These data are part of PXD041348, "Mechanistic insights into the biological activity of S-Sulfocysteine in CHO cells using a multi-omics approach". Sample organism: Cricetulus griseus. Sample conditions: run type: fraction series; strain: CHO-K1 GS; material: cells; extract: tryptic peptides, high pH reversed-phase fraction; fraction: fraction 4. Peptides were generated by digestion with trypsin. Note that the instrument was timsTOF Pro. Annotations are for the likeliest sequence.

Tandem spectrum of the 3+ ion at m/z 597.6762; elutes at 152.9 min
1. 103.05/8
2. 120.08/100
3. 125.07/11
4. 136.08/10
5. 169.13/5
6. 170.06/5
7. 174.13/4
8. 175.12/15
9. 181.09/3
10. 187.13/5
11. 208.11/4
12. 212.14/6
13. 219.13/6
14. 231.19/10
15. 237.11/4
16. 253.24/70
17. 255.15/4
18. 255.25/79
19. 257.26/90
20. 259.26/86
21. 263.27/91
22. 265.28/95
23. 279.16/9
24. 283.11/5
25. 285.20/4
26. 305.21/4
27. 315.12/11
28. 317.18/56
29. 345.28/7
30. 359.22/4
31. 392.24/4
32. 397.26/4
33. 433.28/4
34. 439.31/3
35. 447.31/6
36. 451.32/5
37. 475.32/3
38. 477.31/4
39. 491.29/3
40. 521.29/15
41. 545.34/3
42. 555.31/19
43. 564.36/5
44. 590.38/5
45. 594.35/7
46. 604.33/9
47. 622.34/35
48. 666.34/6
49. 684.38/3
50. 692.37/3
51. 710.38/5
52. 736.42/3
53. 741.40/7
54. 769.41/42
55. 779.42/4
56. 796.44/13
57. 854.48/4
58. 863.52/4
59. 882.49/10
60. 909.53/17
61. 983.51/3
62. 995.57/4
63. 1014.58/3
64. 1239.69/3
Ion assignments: [(555.31, "y4"), (796.44, "y6 +LQ"), (909.53, "y7 +L"), (392.24, "b1 +(+304.21)-S"), (521.29, "b2 +E"), (622.34, "b3 +T"), (769.41, "b4 +F"), (882.49, "b5 +L"), (995.57, "b6 +L"), (255.15, "y2-NH3"), (666.34, "y5-NH3"), (779.42, "y6-NH3"), (604.33, "b3-H2O"), (120.08, "imm F"), (305.21, "intact tag")]
Sequence: (+304.21)-SETFLLLQPWPR
Estimated confidence: confident
Modified residues: a TMTpro tag on the N-terminus
Monoisotopic mass: 1790.0051 Da
Mass error: +0.9 ppm
Explained intensity: 27%
Precursor neutral mass: 1790.007 Da
Residues the ladder does not order: L7-Q8, P9-R12